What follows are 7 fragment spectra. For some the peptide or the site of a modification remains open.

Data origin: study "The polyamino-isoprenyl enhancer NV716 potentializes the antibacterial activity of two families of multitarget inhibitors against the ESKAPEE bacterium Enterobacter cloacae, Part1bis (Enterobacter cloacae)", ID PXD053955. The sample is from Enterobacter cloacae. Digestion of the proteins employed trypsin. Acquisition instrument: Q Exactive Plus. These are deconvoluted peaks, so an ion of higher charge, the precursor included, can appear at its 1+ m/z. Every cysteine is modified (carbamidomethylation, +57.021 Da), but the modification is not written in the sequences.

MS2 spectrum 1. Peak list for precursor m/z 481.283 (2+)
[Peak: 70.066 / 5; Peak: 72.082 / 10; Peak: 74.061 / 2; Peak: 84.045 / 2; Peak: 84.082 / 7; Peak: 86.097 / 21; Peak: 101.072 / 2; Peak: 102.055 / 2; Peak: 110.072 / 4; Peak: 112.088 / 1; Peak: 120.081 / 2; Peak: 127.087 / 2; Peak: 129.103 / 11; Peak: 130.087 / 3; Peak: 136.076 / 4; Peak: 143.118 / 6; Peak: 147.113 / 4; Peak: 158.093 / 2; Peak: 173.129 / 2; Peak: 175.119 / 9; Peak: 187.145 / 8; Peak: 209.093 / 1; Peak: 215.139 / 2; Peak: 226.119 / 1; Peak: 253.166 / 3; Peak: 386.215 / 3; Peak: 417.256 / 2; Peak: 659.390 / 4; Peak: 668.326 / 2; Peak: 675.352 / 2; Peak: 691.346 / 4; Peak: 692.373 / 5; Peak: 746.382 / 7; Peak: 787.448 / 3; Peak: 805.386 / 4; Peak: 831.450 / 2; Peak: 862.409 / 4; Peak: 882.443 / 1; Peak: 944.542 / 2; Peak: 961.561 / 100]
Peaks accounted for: y1 +R = 175.119 | y5 = 692.373 | b5 = 659.390 | b6 +Q = 787.448 | y1-NH3 = 158.093 | y5-NH3 = 675.352 | y6-NH3 = 831.450 | b2-NH3 = 253.166 | precursor = 961.561 | immonium E-H2O = 84.045 | immonium L/I = 86.097 | immonium Q = 101.072 | immonium E = 102.055 | immonium R-NH3 = 112.088 | immonium F = 120.081
Interpretation: LREFIQR
Est. probability: 35%
Could also be: none found
Measured neutral mass: 960.551 Da

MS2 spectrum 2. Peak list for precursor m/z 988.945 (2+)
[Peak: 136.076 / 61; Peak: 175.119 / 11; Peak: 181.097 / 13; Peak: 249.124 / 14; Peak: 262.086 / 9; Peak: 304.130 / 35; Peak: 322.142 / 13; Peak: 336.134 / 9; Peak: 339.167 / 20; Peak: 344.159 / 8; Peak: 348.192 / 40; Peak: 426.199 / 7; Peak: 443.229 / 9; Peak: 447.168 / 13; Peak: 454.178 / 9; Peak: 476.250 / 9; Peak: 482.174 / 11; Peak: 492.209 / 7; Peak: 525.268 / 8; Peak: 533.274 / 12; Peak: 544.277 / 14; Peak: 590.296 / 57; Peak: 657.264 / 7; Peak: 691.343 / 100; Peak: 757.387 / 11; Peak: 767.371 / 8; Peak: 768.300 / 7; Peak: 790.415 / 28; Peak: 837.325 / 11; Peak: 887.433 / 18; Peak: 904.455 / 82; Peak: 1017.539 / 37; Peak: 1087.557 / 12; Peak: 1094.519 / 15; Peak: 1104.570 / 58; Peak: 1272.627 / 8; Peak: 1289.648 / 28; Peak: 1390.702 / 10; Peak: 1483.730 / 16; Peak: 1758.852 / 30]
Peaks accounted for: no ion series assigned
Interpretation: no reliable match
Measured neutral mass: 1975.875 Da

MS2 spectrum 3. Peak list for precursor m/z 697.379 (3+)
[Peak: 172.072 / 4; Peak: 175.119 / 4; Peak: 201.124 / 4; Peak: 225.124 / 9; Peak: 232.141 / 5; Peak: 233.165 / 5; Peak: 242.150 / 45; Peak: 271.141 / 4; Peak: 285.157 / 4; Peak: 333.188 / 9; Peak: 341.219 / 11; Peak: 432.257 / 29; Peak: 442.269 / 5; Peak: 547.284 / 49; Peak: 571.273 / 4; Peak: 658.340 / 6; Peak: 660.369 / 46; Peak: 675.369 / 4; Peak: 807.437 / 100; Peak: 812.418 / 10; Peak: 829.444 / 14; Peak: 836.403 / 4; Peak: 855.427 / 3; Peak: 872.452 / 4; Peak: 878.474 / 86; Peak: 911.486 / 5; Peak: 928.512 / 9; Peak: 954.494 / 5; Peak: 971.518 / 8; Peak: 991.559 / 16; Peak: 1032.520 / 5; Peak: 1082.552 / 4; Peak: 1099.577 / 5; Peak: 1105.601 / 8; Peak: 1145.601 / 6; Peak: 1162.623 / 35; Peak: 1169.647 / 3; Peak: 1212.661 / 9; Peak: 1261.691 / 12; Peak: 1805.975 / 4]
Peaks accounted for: y7 = 812.418 | y8 +V = 911.486 | y10 +PP = 1105.601 | y16 = 1805.975 | b2 +NG = 172.072 | b3 +L = 285.157 | b8 = 872.452 | b8-NH3 = 855.427 | b11-NH3 = 1162.623 | b12-NH3 = 1261.691
Interpretation: NGLVIVEM[Oxidation]LPPVDTTKYGK
Est. probability: 60%
Could also be: none found
Measured neutral mass: 2089.115 Da

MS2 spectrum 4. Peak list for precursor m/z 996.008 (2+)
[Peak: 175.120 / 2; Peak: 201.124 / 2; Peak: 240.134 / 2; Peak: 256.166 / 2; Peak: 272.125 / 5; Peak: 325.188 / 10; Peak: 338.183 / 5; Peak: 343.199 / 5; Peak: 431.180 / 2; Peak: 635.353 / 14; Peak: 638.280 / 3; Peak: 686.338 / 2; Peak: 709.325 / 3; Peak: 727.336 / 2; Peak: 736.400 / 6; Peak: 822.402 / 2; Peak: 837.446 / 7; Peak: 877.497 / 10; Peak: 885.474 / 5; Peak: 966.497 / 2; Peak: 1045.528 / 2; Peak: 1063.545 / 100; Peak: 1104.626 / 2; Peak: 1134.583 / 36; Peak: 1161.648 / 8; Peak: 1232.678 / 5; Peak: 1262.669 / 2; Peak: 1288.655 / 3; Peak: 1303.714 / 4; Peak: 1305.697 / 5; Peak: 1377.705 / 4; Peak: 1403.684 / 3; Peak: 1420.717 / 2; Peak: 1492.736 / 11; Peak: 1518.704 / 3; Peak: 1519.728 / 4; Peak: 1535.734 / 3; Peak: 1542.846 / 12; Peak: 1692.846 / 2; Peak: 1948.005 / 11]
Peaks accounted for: no ion series assigned
Interpretation: no reliable match
Measured neutral mass: 1990.001 Da

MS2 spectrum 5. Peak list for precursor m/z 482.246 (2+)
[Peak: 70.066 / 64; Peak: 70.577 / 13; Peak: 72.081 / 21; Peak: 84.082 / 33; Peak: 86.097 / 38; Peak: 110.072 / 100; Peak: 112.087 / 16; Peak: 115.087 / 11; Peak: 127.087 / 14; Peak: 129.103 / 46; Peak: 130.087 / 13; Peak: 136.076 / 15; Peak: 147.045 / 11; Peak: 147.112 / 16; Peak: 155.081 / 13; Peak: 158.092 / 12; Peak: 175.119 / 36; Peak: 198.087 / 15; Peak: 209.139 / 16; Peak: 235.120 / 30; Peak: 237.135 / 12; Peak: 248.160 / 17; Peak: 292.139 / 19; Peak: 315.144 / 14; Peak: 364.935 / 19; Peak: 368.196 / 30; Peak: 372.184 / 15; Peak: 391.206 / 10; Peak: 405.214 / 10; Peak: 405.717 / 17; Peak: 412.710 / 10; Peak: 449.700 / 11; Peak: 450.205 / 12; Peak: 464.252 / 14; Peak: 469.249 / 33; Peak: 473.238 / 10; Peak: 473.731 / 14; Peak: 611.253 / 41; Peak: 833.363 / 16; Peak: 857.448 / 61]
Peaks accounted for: no ion series assigned
Interpretation: not identified
Measured neutral mass: 962.477 Da

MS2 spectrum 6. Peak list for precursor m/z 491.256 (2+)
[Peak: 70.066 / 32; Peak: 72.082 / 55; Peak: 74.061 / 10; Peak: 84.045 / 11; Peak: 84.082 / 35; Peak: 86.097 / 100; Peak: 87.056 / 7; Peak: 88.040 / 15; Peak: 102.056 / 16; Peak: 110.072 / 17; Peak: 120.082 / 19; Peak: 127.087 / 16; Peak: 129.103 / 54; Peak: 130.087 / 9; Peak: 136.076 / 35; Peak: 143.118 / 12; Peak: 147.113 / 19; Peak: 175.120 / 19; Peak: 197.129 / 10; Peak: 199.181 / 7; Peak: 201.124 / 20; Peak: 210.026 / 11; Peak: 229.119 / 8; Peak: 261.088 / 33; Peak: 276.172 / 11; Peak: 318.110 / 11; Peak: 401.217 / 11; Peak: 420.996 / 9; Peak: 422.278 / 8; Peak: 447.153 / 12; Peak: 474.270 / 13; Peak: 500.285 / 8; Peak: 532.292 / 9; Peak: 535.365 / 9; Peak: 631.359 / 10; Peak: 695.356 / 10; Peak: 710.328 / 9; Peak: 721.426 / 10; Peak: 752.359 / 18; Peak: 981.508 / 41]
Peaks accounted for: no ion series assigned
Interpretation: none found
Measured neutral mass: 980.497 Da

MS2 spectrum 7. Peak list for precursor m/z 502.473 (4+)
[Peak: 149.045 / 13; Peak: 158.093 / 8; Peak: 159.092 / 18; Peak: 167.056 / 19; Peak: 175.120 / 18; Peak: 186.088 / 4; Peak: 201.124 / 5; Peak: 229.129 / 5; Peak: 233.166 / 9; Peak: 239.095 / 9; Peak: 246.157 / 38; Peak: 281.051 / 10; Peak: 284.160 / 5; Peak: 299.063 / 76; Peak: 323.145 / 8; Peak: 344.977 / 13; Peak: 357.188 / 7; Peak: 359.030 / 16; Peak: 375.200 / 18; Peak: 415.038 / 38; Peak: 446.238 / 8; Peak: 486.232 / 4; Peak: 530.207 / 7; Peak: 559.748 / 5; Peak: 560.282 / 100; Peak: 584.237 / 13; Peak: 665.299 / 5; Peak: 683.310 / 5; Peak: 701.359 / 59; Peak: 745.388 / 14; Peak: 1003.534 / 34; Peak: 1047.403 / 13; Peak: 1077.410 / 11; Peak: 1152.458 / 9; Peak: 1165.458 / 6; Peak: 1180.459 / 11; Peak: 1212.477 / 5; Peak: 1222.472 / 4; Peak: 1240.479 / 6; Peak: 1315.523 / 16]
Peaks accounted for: no ion series assigned
Interpretation: none found
Measured neutral mass: 2005.863 Da